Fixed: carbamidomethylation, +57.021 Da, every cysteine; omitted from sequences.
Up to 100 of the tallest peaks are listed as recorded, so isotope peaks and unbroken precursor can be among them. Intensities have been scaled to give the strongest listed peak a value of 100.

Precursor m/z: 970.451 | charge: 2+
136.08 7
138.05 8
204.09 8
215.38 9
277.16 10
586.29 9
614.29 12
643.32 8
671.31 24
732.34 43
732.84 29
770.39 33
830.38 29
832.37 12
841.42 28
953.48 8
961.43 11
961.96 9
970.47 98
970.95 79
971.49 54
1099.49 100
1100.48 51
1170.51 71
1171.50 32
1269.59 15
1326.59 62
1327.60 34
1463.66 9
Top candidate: YLAEHGVAPGDFNSYGSR
Confidence: high, 90%
PTMs: none
Chemical formula: C86H122N24O28
Calculated monoisotopic mass: 1938.8860 Da
Intensity explained: 65%
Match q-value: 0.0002
Observed mass: 1938.887 Da
Order taken from the database: Y1-L2, A3-E4, P9-D11, F12-R18
Matched peaks: 830.38 (y7+); 1099.49 (y10+); 1170.51 (y11+); 1269.59 (y12+); 1326.59 (y13+); 1463.66 (y14+); 732.34 (y14++); 832.37 (y16++); 277.16 (b2+); 614.29 (b5+); 671.31 (b6+); 770.39 (b7+); 841.42 (b8+); 643.32 (a6+); 961.43 (parent-H2O++); 136.08 (imm(Y)); 732.84 (y14++ iso1); 1100.48 (y10+ iso1); 1327.60 (y13+ iso1)

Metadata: Species of origin: Frankia alni. Experimental condition: strain: ACN14a. Proteins were digested with trypsin. The instrument was Q Exactive HF.